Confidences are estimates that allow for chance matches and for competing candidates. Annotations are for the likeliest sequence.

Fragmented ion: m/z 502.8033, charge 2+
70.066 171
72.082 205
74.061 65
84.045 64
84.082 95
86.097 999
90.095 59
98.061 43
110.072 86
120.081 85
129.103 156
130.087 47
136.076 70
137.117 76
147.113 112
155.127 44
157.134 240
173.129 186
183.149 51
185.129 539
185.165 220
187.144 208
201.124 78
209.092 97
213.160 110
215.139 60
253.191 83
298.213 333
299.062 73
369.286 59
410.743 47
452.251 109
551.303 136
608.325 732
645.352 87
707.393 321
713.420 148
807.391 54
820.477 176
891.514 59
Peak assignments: 155.127 y1+ | 551.303 y6+ | 608.325 y7+ | 707.393 y8+ | 820.477 y9+ | 410.743 y9++ | 891.514 y10+ | 185.129 b2+ | 298.213 b3+ | 137.117 y1-H2O+ | 157.134 a2+ | 185.165 internal LV-CO | 213.160 internal LV | 70.066 Imm-P | 72.082 Imm-V | 86.097 Imm-L/I
Matches:
1) LALVGPNGAGK[+8.0142] (0.99)
Elemental formula: C38[13C]6H77N11[15N]2O13
Monoisotopic mass: 1003.5906 Da
Intensity explained: 67%
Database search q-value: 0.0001

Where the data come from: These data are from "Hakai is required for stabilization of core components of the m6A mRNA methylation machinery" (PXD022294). Material from Drosophila melanogaster was analysed. The sample was digested using trypsin. Fragmentation by HCD; spectra measured on Q Exactive Plus.